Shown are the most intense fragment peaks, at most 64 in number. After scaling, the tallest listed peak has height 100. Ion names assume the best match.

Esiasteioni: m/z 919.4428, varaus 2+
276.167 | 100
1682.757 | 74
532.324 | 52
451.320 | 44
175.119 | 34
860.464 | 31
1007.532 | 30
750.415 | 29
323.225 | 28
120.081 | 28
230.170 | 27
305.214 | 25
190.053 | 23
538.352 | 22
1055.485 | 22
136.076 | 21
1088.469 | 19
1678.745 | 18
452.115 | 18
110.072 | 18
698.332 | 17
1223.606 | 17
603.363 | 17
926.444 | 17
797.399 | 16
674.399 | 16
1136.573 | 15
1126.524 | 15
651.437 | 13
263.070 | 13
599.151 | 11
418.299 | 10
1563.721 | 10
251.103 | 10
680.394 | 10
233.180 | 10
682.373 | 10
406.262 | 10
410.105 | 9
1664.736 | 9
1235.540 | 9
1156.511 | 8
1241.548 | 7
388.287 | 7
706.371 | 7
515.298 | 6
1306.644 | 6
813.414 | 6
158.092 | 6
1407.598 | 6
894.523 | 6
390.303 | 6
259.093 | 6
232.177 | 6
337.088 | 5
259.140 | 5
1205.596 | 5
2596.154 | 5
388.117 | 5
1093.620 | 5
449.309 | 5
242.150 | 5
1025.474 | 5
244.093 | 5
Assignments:
  120.081 immonium F
  158.092 y1-17
  175.119 y1
  259.140 y2-17
  276.167 y2
  305.214 tag ion
  406.262 b1
  682.373 b3
  750.415 y6
  813.414 b4
  1025.474 y8
  1088.469 b6
  1156.511 y9
  1235.540 b7
Leading candidate: [+304.2071]-TFEMC[+57.0215]DFIVDTR, 0.99
Formula: C74[13C]7H125N17[15N]2O25S2
Theoretical neutral mass: 1836.8711 Da
Precursor error: -0.0 ppm
Matched intensity: 28%
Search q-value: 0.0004
Protein match: Filamin-B isoform X1 (FLNB, A0A9F2NB81)
Residues: 2050-2061
Observed mass: 1836.871 Da

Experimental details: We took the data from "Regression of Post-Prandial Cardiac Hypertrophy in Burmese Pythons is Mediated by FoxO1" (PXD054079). The sample under study is from Python bivittatus. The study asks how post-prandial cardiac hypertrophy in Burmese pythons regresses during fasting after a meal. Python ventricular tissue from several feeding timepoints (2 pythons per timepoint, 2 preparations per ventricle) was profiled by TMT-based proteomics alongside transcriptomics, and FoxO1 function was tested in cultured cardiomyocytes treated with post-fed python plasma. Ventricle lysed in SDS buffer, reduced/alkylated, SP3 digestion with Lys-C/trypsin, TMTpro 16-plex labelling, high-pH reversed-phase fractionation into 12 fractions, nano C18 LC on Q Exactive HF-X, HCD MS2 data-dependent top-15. Protease: trypsin. Instrument used: Q Exactive HF-X. Fragments with a clear isotope pattern were recalculated as singly charged ions.